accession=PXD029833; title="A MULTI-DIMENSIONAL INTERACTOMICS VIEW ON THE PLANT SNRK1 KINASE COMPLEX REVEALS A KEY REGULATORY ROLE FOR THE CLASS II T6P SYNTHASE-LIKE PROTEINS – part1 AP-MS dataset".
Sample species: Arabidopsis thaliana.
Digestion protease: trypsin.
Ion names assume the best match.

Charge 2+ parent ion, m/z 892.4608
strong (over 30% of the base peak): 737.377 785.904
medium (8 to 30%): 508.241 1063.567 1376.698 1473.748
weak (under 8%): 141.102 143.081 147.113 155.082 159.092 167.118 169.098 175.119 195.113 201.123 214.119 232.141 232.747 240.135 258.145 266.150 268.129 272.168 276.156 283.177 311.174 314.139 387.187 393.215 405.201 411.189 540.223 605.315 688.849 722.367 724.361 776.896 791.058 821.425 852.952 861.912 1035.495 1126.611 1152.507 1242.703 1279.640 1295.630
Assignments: y1 +K 147.113; y2 +E 276.156; y3 +E 405.201; y5 +TV 605.315; y9 1063.567; y11 +TD 1279.640; y12 +P 1376.698; y12^2 688.849; y13 +P 1473.748; y13^2 737.377; y14^2 +P 785.904; y15^2 +A 821.425; b2 +AA 143.081; b3 +A 214.119; b4 +P 311.174; y2-18 258.145; y3-18 387.187; y14-18^2 776.896; a4 283.177; int. AP-28 141.102; int. PP-28 167.118; int. AP 169.098; int. PP 195.113; int. TV 201.123; int. AAP 240.135; int. APP 266.150; int. PPPT 393.215; int. PPTD 411.189; int. PPPTD 508.241
Proposed sequence: AAAPPPTDPFTLTVEEK - secure
Calculated mass: 1782.9040 Da | Mass error: +1.7 ppm | Intensity explained: 89% | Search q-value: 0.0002 | Order not fixed by the main ion series: T7-D8, P9-L12, T13-V14